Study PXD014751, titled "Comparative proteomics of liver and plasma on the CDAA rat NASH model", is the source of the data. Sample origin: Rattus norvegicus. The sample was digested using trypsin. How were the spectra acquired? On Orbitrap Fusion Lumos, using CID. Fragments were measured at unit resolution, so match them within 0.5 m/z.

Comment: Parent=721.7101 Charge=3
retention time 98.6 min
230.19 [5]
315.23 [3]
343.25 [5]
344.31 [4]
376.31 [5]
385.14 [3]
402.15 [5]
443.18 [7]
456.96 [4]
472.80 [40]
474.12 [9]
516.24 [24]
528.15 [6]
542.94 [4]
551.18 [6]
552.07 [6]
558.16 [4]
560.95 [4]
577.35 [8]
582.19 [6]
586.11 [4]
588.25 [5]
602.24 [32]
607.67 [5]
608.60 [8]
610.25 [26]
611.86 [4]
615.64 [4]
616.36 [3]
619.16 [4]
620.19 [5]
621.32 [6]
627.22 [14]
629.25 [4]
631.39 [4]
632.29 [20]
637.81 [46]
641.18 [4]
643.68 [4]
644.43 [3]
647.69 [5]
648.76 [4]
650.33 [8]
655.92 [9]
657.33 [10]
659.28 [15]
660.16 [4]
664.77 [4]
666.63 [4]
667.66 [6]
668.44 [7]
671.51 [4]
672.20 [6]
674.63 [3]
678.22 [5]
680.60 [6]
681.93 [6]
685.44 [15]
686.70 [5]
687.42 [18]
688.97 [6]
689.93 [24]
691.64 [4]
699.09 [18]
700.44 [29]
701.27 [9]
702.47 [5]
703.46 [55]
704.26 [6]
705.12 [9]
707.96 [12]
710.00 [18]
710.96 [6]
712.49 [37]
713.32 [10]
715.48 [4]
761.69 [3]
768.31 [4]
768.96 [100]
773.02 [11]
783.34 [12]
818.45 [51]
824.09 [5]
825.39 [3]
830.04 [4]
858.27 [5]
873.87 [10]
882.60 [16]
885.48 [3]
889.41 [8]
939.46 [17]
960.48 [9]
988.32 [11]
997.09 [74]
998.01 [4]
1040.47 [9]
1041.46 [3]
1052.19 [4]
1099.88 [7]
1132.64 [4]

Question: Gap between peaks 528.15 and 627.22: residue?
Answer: A gap of 99.07 fits valine (V), residue mass 99.07.

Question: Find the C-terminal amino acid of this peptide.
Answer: Lysine, i.e. K.

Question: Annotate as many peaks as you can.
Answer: y1 +K[TMT6plex] 376.31; y6²⁺ 472.80; y7²⁺ +S 516.24; y9²⁺ +TA 602.24; y10²⁺ +A 637.81; y11²⁺ +V 687.42; y12²⁺ +Y 768.96; y13²⁺ +V 818.45; y14²⁺ +Q 882.60; y15²⁺ +N 939.46; y16²⁺ +D 997.09; b5 528.15; b6 +V 627.22; b8 +YV 889.41; b9 +A 960.48; b11 +TA 1132.64; b14-H2O²⁺ 685.44; b12²⁺ or b6-NH3 610.25; b13²⁺ or y16-H2O³⁺ 659.28

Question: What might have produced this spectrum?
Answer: AVDNQVYVATASPARDEK[TMT6plex] [almost certain, 99%]

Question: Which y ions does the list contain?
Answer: y1, y6, y7, y9, y10, y11, y12, y13, y14, y15 and y16.

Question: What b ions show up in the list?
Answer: b5, b6, b8, b9 and b11.

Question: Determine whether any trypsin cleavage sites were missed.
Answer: 1 left uncut: after R15.